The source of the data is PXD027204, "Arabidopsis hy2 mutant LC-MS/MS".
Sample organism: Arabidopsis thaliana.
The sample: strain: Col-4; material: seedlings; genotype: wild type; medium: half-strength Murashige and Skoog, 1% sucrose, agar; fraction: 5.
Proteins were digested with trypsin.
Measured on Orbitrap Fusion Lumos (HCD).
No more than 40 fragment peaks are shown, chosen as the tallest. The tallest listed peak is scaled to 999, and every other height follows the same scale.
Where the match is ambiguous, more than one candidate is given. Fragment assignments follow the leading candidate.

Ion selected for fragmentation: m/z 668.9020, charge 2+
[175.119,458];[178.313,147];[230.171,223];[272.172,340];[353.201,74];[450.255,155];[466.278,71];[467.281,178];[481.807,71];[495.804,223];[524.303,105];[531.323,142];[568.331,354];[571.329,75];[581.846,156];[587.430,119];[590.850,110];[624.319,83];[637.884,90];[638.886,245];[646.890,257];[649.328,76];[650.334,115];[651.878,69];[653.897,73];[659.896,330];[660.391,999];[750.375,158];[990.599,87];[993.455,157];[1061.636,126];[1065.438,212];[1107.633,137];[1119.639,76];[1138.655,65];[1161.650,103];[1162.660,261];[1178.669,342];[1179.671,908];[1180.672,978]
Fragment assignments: 175.119 y1+, 649.328 y6+, 750.375 y7+, 587.430 b1+, 990.599 b5+, 495.804 b5++, 1061.636 b6+, 531.323 b6++, 581.846 b7++, 659.896 precursor-H2O++, 660.391 precursor-NH3++, 230.171 cleaved tag
ID: [TMT6plex]-K[TMT6plex]TSSQATR
Certainty: 99%
Formula: C50[13C]8H103N15[15N]2O18
Monoisotopic mass: 1335.7876 Da
Precursor mass error: +1.4 ppm
Explained intensity: 35%
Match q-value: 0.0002